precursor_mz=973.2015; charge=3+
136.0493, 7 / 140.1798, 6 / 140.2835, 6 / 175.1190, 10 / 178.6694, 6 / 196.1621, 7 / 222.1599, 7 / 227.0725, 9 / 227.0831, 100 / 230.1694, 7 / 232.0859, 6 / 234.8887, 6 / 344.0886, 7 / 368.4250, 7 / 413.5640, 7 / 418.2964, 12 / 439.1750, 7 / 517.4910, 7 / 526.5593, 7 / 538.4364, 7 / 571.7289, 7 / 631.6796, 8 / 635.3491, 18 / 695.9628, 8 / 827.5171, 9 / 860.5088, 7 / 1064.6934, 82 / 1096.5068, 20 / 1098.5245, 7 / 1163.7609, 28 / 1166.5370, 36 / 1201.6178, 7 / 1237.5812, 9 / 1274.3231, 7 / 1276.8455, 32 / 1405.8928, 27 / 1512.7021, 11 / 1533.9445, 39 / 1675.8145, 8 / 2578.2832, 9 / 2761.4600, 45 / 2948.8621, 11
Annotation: 175.1190 (y1); 635.3491 (y5); 1166.5370 (y11); 1237.5812 (y12); 1512.7021 (y15); 418.2964 (b1); 1064.6934 (b4); 1163.7609 (b5); 1276.8455 (b6); 1405.8928 (b7); 1533.9445 (b9)
Plausible peptides:
- (+304.21)-LK(+304.21)VDVIEAGFAASSNGDFEAIR | strong, 90%
Molecular formula: C118[13C]14H211N29[15N]4O40 | Calculated mass: 2916.5842 Da | Matched intensity: 45% | Bond coverage: 10 of 21 | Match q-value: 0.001 | Observed mass: 2916.583 Da | Stretches of unproven order: K2-D4, A8-G9, A12-D17, F18-I21

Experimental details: The peptides come from proteins digested with trypsin. MS/MS acquired on Orbitrap Exploris 480. Fragment peaks have been charge-reduced to 1+ wherever their charge could be determined.